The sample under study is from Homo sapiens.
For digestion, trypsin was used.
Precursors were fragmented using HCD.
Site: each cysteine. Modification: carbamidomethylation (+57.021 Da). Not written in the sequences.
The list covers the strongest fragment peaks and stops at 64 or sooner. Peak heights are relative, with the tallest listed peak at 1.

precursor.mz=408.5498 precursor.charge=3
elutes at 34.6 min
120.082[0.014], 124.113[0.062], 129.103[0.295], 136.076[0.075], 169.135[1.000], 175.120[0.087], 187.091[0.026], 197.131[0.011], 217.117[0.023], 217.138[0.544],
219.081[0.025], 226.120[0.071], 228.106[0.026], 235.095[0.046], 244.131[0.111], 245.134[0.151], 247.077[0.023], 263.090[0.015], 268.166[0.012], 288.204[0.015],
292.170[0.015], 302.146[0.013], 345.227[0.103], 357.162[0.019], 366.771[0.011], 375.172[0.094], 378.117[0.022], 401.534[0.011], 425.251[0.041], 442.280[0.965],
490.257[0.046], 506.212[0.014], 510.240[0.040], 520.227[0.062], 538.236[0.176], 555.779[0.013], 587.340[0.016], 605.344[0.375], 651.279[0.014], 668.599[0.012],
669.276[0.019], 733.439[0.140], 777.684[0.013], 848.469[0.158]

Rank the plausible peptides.
LMMDKYPGIR - 99%

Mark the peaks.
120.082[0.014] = none, 124.113[0.062] = none, 129.103[0.295] = none, 136.076[0.075] = Y immonium, 169.135[1.000] = none, 175.120[0.087] = y1, 187.091[0.026] = none, 197.131[0.011] = none, 217.117[0.023] = none, 217.138[0.544] = a2,
219.081[0.025] = int MD-CO, 226.120[0.071] = none, 228.106[0.026] = none, 235.095[0.046] = int MM-CO, 244.131[0.111] = int DK, 245.134[0.151] = b2, 247.077[0.023] = int MD, 263.090[0.015] = int MM, 268.166[0.012] = int PGI, 288.204[0.015] = y2,
292.170[0.015] = int KY, 302.146[0.013] = none, 345.227[0.103] = y3, 357.162[0.019] = none, 366.771[0.011] = none, 375.172[0.094] = int MDK, 378.117[0.022] = int MMD, 401.534[0.011] = none, 425.251[0.041] = y4-NH3, 442.280[0.965] = y4,
490.257[0.046] = y8^2+, 506.212[0.014] = int MMDK, 510.240[0.040] = none, 520.227[0.062] = none, 538.236[0.176] = int MDKY, 555.779[0.013] = y9^2+, 587.340[0.016] = none, 605.344[0.375] = y5, 651.279[0.014] = none, 668.599[0.012] = none,
669.276[0.019] = none, 733.439[0.140] = y6, 777.684[0.013] = none, 848.469[0.158] = y7

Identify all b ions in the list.
b2.

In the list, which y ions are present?
y1, y2, y3, y4, y5, y6, y7, y8 and y9.